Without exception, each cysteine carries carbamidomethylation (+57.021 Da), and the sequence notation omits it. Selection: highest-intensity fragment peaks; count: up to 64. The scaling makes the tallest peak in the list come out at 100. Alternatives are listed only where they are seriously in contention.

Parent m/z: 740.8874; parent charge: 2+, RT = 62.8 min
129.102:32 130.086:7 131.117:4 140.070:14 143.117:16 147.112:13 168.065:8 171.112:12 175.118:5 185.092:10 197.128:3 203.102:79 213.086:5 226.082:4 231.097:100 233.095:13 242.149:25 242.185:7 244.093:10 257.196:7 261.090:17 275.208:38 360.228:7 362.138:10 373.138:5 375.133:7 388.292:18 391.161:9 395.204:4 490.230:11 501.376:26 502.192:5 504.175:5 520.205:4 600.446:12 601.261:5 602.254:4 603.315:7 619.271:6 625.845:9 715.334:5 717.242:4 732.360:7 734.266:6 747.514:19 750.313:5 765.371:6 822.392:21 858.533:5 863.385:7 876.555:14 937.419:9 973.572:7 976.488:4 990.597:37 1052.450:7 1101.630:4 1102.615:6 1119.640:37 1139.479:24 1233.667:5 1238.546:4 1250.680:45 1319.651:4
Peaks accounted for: {"y1": 147.112, "y2": 275.208, "y3": 388.292, "y4": 501.376, "y5": 600.446, "y6": 747.514, "y7": 876.555, "y8": 990.597, "y9": 1119.640, "y10": 1250.680, "y10++": 625.845, "b2": 231.097, "b3": 362.138, "b6": 734.266, "y1-H2O": 129.102, "y1-NH3": 130.086, "y2-H2O": 257.196, "y8-NH3": 973.572, "y9-H2O": 1101.630, "y9-NH3": 1102.615, "b2-H2O": 213.086, "b6-NH3": 717.242, "a2": 203.102, "int(EN-H2O)": 226.082, "int(EM-CO)": 233.095, "int(IK)": 242.185, "int(EN)": 244.093, "int(EM)": 261.090, "int(FVL)": 360.228, "int(ENE)": 373.138, "int(MEN)": 375.133, "int(NEF)": 391.161, "int(NEFV)": 490.230, "int(EMEN)": 504.175, "int(ENEF)": 520.205}
ID: TEMENEFVLIKK - almost certain
Calculated mass: 1479.7643 Da | Error: -2.7 ppm | Explained intensity: 73% | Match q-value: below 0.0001 | Protein: Keratin, type II cytoskeletal 8 (KRT8, P05787) | Organism: Homo sapiens | Measured neutral mass: 1479.760 Da

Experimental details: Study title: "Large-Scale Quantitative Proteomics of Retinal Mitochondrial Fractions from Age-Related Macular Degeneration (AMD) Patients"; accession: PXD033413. Source species: Homo sapiens. The sample: material: retinal pigment epithelium, organelle-enriched fraction; clinical group: no AMD (Minnesota Grading System stage 1). The sample was digested using trypsin. Data were collected on Orbitrap Fusion Lumos.